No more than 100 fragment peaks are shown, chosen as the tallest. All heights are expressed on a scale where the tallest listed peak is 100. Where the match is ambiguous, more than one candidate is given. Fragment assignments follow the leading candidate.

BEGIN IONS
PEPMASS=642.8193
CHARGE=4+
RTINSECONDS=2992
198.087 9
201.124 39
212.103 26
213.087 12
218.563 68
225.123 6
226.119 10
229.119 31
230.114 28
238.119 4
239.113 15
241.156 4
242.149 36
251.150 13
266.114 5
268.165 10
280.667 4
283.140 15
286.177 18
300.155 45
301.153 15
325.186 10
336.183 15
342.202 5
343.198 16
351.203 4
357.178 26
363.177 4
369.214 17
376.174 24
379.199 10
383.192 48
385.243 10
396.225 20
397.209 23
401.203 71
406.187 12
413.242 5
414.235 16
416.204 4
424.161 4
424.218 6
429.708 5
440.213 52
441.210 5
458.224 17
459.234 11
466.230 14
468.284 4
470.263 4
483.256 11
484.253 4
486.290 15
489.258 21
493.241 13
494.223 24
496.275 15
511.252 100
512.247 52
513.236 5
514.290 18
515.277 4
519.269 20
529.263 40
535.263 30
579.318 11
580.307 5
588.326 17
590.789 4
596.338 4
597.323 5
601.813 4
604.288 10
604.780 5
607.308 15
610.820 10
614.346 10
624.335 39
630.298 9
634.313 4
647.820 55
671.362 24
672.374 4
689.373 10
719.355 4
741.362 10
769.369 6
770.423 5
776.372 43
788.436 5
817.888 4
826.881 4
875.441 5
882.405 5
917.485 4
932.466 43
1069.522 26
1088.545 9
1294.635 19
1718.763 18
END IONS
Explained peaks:
mz,ion
406.187,y3 +C(cam)AR
519.269,y4 +I
719.355,y6 +AE
776.372,y7 +G
875.441,y8 +V
932.466,y9 +G
1069.522,y10 +H
535.263,y10²⁺
357.178,y10³⁺
1294.635,y12 +PQ
647.820,y12²⁺
769.369,y14²⁺ +GW
239.113,b2 +TH
376.174,b3 +H
489.258,b4 +L
588.326,b5 +V
689.373,b6 +T
788.436,b7 +V
917.485,b8 +E
1088.545,b10 +NG
630.298,y5-H2O
429.708,y8-NH3²⁺
458.224,y9-NH3²⁺
817.888,y15-NH3²⁺
882.405,y16-NH3²⁺
671.362,b6-H2O
336.183,b6-H2O²⁺
770.423,b7-H2O
741.362,b13-H2O²⁺
363.177,int(PQH)
Match: THHLVTVENGWPQHGVGAEIC(cam)AR - secure
Modifications: carbamidomethylation on C21; Elemental formula: C111H170N36O33S; Monoisotopic mass: 2567.2452 Da; Measured neutral mass: 2567.248 Da

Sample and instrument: The sample is from Drosophila melanogaster. Sample details: material: flight muscle. Digestion: trypsin. The instrument in this experiment was Q Exactive HF; ions were fragmented by HCD.